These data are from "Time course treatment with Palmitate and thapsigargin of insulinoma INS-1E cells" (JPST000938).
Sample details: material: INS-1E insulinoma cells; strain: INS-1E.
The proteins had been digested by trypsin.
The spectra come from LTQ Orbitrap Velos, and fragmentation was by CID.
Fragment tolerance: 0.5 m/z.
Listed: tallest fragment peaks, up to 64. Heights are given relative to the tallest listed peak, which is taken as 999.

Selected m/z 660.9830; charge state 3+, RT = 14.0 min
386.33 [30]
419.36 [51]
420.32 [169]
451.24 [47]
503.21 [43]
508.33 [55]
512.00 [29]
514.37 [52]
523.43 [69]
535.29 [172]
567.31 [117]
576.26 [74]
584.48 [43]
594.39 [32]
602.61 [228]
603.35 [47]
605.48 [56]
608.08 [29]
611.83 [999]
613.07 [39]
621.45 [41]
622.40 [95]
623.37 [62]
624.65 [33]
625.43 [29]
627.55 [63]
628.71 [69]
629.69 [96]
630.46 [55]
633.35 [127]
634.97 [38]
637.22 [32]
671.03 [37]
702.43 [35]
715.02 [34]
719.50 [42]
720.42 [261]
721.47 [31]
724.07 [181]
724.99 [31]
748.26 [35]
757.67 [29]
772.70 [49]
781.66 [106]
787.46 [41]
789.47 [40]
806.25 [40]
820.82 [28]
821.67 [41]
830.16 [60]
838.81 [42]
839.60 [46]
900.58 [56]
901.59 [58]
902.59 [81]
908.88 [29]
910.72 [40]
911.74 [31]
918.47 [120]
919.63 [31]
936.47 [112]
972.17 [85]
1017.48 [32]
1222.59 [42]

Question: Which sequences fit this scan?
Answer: [iTRAQ8plex]-HTLDMLESSQDNMR
Certainty: fairly high, 90%

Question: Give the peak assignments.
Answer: 724.07 [b10++]; 535.29 [y4+]; 420.32 [y3+]; 781.66 [b11++]; 902.59 [b5+]; 419.36 [y7++]

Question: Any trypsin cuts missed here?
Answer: No missed sites.

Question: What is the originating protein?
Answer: Phosphoinositide phospholipase C (Plcl2, F1M324, Rattus norvegicus), residues 256 to 269.

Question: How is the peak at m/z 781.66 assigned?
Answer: m/z 781.66 is assigned as b11++, that is, the first 11 residues (HTLDMLESSQD), charge 2+.